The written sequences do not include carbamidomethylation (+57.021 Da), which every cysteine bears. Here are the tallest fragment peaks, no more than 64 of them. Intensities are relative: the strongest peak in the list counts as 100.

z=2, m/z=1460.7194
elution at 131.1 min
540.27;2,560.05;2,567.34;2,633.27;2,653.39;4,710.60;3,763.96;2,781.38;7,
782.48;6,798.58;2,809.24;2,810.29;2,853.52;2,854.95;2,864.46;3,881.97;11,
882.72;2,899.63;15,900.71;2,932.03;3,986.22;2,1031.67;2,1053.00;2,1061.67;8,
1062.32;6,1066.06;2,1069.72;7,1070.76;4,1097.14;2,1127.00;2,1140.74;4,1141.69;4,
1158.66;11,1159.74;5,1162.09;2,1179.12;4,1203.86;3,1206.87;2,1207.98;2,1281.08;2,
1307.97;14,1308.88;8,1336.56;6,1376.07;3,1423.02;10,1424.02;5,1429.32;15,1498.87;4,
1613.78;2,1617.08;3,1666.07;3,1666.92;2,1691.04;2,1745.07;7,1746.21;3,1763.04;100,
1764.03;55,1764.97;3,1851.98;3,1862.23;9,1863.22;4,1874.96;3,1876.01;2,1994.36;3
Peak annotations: 899.63 [y8]; 1069.72 [y10]; 1206.87 [y11]; 1307.97 [y12]; 1423.02 [y13]; 1666.07 [y15]; 1763.04 [y16]; 881.97 [y16²⁺]; 1862.23 [y17]; 1061.67 [y19²⁺]; 1097.14 [y20²⁺]; 1158.66 [b10]; 1498.87 [b13]; 1613.78 [b14]; 1851.98 [b16]; 1745.07 [y16-H2O]; 781.38 [b7-H2O]; 1140.74 [b10-H2O]; 1141.69 [b10-NH3]; 1031.67 [a9]; 900.71 [y8 isotope]; 1070.76 [y10 isotope]; 1159.74 [b10 isotope]; 1308.88 [y12 isotope]; 1424.02 [y13 isotope]; 1666.92 [y15 isotope]; 1746.21 [y16-H2O isotope]; 1764.03 [y16 isotope]; 1863.22 [y17 isotope]
Call: TMQGFYAPYVPGWDTHGLPIEQALTK
Certainty: probable, 90%
Other possibilities: none close
Modified residues: none
Elemental formula: C136H198N32O38S
Calculated mass: 2919.4266 Da
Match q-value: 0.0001
Protein: Isoleucine--tRNA ligase (ileS, A6QG93)
Taxon: Staphylococcus aureus
Neutral mass: 2919.424 Da
Stretches of unproven order: T1-Y6, P8-Y9, G12-W13, G17-L18, P19-K26

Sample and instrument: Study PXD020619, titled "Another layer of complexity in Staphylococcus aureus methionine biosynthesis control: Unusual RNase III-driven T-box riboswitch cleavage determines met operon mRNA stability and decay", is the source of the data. Sample: Staphylococcus aureus subsp. aureus str. Newman. Experimental condition: strain: Newman; material: cells; medium: chemically defined medium without methionine; treatment: methionine addition after methionine deprivation; dose: 10 mM methionine; time: 240 min after methionine addition; method: Orbitrap Elite, label-free. enzyme=trypsin. The technique used to fragment the peptides was CID. Expect fragment mass errors of up to 0.5 m/z.